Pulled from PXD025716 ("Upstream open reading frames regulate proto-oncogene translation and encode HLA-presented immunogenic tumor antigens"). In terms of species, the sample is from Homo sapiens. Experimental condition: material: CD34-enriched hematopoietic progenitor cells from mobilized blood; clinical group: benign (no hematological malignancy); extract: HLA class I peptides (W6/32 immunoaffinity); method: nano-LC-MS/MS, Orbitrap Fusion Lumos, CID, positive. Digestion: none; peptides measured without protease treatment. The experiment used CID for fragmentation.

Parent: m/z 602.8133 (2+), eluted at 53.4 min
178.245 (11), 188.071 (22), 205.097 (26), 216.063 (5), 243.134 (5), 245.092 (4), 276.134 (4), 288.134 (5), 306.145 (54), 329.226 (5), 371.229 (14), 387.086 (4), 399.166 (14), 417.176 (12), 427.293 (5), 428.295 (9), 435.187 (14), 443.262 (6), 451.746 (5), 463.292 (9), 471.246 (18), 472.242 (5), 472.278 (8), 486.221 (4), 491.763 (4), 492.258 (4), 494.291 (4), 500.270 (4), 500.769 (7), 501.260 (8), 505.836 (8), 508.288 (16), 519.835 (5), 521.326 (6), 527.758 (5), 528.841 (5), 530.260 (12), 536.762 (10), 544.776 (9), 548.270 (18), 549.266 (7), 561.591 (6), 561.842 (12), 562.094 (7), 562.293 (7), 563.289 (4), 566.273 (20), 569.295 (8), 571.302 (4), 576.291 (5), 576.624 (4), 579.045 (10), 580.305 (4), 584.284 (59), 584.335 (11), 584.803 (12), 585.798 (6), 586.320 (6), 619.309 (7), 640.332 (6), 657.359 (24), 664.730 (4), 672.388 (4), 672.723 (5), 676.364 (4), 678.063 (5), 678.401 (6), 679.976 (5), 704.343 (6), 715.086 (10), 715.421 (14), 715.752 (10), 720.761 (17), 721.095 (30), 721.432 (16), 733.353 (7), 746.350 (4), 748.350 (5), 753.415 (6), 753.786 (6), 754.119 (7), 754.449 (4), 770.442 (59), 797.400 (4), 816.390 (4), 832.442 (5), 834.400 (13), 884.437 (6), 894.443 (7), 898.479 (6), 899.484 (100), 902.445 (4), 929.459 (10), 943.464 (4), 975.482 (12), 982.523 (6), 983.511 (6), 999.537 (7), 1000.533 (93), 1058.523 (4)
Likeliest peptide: KEITNALETW
Confidence: 0.99
Modified residues: none; Elemental formula: C54H85N13O18; Precursor error: -1.2 ppm; Intensity explained: 46%; Bond coverage: 7 of 9; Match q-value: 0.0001; Taxon: Homo sapiens; Neutral mass: 1203.612 Da; Residues the ladder does not order: K1-I3
Marked peaks: b8 (899.48), b9 (1000.53), b7 (770.44), y2 (306.15), y1 (205.10), b6 (657.36), y4 (548.27), b3 (371.23), y3 (435.19), y7 (834.40), y3-H2O (417.18), y4-H2O (530.26), b4 (472.28), b5-NH3 (569.30), b9²⁺ (500.77), y6 (733.35), y5 (619.31), b6-NH3 (640.33), b5 (586.32), b9-NH3 (983.51), b9-H2O (982.52), b7-NH3 (753.42), y2-H2O (288.13), int(EI) (243.13), b9-NH3²⁺ (492.26), y7-H2O (816.39), y9-H2O (1058.52), b9-H2O²⁺ (491.76)